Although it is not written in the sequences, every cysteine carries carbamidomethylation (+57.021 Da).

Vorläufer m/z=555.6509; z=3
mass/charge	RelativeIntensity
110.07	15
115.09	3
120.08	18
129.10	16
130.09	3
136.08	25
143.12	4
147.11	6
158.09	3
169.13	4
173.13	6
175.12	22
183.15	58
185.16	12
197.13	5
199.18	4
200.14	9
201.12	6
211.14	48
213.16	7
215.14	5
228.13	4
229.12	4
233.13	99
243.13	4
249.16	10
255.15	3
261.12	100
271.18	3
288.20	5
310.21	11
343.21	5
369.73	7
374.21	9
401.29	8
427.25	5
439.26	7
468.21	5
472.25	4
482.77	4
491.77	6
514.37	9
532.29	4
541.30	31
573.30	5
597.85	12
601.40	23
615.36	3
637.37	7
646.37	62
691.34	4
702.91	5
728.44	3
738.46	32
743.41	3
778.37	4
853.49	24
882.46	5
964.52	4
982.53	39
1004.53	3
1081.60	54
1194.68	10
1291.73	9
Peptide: PYIPIVEDHSIIIR
Match probability: 99%
Modifications: none; Precursor error: +0.7 ppm; Intensity explained: 85%; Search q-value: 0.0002; Measured neutral mass: 1663.931 Da; Residues whose order the peaks leave open: P1-Y2
Ions assigned: 175.12 -> y1 +R, 288.20 -> y2 +I, 401.29 -> y3 +I, 514.37 -> y4 +I, 601.40 -> y5 +S, 738.46 -> y6 +H, 369.73 -> y6^2, 853.49 -> y7 +D, 427.25 -> y7^2, 982.53 -> y8 +E, 491.77 -> y8^2, 1081.60 -> y9 +V, 541.30 -> y9^2, 1194.68 -> y10 +I, 597.85 -> y10^2, 1291.73 -> y11 +P, 646.37 -> y11^2, 702.91 -> y12^2 +I, 261.12 -> b2 +PY, 374.21 -> b3 +I, 158.09 -> y1-17, 271.18 -> y2-17, 964.52 -> y8-18, 482.77 -> y8-18^2, 532.29 -> y9-18^2, 637.37 -> y11-18^2, 233.13 -> a2, 173.13 -> internal-SI-28, 183.15 -> internal-IP-28, 185.16 -> internal-IV-28, 201.12 -> internal-SI, 211.14 -> internal-IP, 213.16 -> internal-IV, 229.12 -> internal-VE, 310.21 -> internal-PIV, 439.26 -> internal-PIVE, 691.34 -> internal-PIVEDH, 110.07 -> imm(H), 136.08 -> imm(Y)

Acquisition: Protein cleavage by trypsin. Fragment spectra were generated by HCD and measured on Orbitrap Exploris 480.